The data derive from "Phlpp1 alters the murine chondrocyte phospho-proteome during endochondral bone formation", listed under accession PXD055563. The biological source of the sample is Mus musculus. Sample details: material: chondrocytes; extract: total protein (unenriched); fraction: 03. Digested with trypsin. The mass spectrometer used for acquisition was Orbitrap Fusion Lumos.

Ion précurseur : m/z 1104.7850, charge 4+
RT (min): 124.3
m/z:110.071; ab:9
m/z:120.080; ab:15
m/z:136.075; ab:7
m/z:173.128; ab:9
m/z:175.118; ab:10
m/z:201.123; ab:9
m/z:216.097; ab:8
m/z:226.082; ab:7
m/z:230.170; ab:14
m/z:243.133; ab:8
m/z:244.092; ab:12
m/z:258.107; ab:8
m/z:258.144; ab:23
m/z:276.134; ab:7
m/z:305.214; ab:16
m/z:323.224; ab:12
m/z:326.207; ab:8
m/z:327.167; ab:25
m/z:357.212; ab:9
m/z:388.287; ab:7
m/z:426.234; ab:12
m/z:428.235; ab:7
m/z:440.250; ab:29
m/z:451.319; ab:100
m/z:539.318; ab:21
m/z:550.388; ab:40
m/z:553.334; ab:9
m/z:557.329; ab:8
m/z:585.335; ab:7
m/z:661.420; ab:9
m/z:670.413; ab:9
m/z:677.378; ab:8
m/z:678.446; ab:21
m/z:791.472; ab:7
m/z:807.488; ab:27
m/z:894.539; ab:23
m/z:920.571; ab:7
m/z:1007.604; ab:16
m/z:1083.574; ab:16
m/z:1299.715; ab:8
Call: SGLVSIIIGAEDEDFENELEANSEDQNSQFQSLEQVK[TMTpro] - fairly confident
Chemical formula: C182[13C]7H296N46[15N]2O73
Theoretical neutral mass: 4415.1101 Da
Matched intensity: 66%
Cleavages seen: 10 of 36
Source protein: Rho guanine nucleotide exchange factor 1 (Arhgef1, Q61210)
Location: 15-51
Organism: Mus musculus
Measured neutral mass: 4415.111 Da
Marked peaks: 120.080 [imm F]; 173.128 [int SI-CO]; 201.123 [int SI]; 216.097 [int SQ]; 226.082 [int EN-H2O]; 243.133 [int EL]; 244.092 [int EN]; 258.107 [int EQ]; 258.144 [b3]; 276.134 [int QF]; 305.214 [whole tag]; 357.212 [b4]; 426.234 [b5-H2O]; 451.319 [y1]; 539.318 [b6-H2O]; 550.388 [y2]; 557.329 [b6]; 661.420 [y3-NH3]; 670.413 [b7]; 678.446 [y3]; 807.488 [y4]; 920.571 [y5]; 1007.604 [y6]